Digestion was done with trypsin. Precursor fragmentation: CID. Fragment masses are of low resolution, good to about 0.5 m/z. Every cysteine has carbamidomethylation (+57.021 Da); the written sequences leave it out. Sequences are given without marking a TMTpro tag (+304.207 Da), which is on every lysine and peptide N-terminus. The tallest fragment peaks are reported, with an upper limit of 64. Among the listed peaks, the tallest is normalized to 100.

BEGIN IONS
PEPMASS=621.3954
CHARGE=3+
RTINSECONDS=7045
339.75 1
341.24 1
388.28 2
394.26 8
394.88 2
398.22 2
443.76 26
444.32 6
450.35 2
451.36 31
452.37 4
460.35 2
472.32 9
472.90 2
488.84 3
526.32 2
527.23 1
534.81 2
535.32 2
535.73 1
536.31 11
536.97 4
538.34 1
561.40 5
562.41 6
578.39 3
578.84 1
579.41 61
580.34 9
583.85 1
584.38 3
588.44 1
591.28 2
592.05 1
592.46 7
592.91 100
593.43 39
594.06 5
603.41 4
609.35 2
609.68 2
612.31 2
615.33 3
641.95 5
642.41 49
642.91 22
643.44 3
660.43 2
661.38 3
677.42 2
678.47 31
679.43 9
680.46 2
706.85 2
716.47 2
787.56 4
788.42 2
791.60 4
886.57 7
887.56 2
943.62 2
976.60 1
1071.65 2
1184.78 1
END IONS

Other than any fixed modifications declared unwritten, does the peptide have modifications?
Modifications to report: none.

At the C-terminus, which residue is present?
Lysine, symbol K.

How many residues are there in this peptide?
Number of residues: 12.

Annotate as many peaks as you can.
- 451.36: y1+
- 579.41: y2+
- 678.47: y3+
- 791.60: y4+
- 460.35: y5++
- 976.60: y6+
- 488.84: y6++
- 787.56: b5+
- 394.26: b5++
- 886.57: b6+
- 443.76: b6++
- 943.62: b7+
- 472.32: b7++
- 1071.65: b8+
- 536.31: b8++
- 1184.78: b9+
- 592.91: b9++
- 642.41: b10++
- 561.40: y2-H2O+
- 562.41: y2-NH3+
- 660.43: y3-H2O+
- 661.38: y3-NH3+
- 452.37: y1+ isotope
- 580.34: y2+ isotope
- 679.43: y3+ isotope
- 788.42: b5+ isotope
- 887.56: b6+ isotope

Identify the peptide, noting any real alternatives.
AVLQAVGQLVQK
Certainty: very strong

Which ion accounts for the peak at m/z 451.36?
Ion: y1+. m/z: 451.36. Corresponds to the last residue (K), charge 1+.

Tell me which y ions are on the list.
y1, y2, y3, y4, y5 and y6.

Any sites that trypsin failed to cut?
Missed sites: 0.

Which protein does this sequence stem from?
BLOC-2 complex member HPS6 (HPS6, Q86YV9), residues 635 to 646.